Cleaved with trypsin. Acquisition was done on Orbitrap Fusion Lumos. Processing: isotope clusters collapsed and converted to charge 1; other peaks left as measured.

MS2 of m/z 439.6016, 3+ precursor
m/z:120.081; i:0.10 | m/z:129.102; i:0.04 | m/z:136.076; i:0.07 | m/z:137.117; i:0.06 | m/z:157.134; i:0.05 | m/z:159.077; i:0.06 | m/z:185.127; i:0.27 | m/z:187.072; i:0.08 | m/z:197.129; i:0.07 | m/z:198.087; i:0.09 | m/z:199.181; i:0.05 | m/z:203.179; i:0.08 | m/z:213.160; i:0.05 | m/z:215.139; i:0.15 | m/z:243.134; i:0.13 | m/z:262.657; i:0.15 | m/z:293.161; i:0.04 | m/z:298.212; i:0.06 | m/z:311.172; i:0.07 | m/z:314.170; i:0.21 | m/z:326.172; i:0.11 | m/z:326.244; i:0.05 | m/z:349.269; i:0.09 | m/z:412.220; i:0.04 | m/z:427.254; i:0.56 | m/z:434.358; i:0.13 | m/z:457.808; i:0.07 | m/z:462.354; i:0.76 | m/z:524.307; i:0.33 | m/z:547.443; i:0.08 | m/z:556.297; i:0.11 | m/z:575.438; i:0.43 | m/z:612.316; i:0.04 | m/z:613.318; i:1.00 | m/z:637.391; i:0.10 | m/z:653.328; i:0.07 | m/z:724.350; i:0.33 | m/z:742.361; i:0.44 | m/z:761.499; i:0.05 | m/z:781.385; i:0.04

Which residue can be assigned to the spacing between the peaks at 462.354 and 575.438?
Observed difference: 113.084. Matching residue: leucine or isoleucine (L/I). Residue mass: 113.084.

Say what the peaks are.
613.318: y5+, 462.354: b4+, 427.254: y3+, 742.361: y6+, 575.438: b5+, 724.350: y6-H2O+, 185.127: y1+, 314.170: y2+, 215.139: internal LE-CO, 434.358: a4+, 243.134: internal LE, 556.297: y4+, 349.269: b3+, 187.072: internal EG, 547.443: a5+, 159.077: internal EG-CO, 326.244: internal LVI, 213.160: internal LV, 761.499: b7+

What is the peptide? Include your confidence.
1) K[Label:13C(6)15N(2)]LVILEGELER[Label:13C(6)15N(4)] - near certain, 99%

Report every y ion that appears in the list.
y1, y2, y3, y4, y5 and y6.

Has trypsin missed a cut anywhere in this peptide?
None.